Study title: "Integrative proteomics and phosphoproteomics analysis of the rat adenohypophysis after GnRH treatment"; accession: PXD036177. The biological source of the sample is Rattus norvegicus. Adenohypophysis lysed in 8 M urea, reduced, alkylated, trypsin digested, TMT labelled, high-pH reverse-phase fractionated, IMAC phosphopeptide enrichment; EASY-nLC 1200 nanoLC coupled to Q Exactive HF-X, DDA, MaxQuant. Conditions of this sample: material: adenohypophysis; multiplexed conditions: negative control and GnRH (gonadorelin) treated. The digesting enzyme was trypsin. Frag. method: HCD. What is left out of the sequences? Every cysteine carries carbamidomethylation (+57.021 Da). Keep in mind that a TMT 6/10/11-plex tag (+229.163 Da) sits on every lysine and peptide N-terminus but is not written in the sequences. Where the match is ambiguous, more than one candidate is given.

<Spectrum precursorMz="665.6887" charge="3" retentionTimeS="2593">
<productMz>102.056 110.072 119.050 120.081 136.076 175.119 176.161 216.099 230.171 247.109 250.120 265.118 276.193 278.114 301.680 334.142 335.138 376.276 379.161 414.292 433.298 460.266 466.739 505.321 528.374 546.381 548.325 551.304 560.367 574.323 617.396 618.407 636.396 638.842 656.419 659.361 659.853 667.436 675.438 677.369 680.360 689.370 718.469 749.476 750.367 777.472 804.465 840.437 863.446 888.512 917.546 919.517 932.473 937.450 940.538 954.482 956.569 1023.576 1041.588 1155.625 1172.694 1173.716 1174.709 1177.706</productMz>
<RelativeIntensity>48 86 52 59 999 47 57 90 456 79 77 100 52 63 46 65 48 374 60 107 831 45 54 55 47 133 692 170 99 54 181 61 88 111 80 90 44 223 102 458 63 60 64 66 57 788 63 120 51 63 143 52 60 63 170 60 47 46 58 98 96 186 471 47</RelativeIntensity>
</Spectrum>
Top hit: YGTLIYTNYEN(+0.98)GK (secure)
Mods: deamidation on N11; Molecular formula: C86[13C]8H141N17[15N]2O28; Mass error: +2.0 ppm; Matched intensity: 63%; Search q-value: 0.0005; Neutral mass: 1994.044 Da; Stretches of unproven order: Y1-T3
Peak labels: immonium E = 102.056; immonium Y = 136.076; TN internal = 216.099; tag ion = 230.171; YT-H2O internal = 247.109; NY-CO internal = 250.120; YT internal = 265.118; NY internal = 278.114; y1 = 376.276; YTN internal = 379.161; y2 = 433.298; y3 = 548.325; b3 = 551.304; y4-H2O = 659.361; y4 = 677.369; a5 = 749.476; b5 = 777.472; y5 = 840.437; y6-NH3 = 937.450; b6 = 940.538; y6 = 954.482; b7-H2O = 1023.576; b7 = 1041.588; b8 = 1155.625